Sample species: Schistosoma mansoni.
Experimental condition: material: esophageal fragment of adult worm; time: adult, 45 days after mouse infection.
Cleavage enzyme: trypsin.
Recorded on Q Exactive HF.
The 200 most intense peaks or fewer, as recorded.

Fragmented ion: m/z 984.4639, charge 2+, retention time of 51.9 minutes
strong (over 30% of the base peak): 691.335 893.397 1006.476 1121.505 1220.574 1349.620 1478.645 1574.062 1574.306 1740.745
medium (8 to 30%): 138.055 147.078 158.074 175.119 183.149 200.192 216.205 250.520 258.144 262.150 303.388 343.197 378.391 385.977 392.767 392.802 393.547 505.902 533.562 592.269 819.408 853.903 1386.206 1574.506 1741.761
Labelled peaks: 175.119 = y1, 262.150 = y2, 592.269 = y5, 691.335 = y6, 893.397 = y8, 1006.476 = y9, 1121.505 = y10, 1220.574 = y11, 1349.620 = y12, 1478.645 = y13, 1740.745 = y15, 343.197 = b3, 853.903 = b15^2+, 1741.761 = y15 M+1
Peptide candidates:
1. KVDFEEVDLSDVSNESR - firm, 99%
Elemental formula: C82H130N22O34
Error: +0.6 ppm
Protein: Sh3 domain-binding glutamic acid-rich-like protein (G4VTS1)
Neutral mass: 1966.913 Da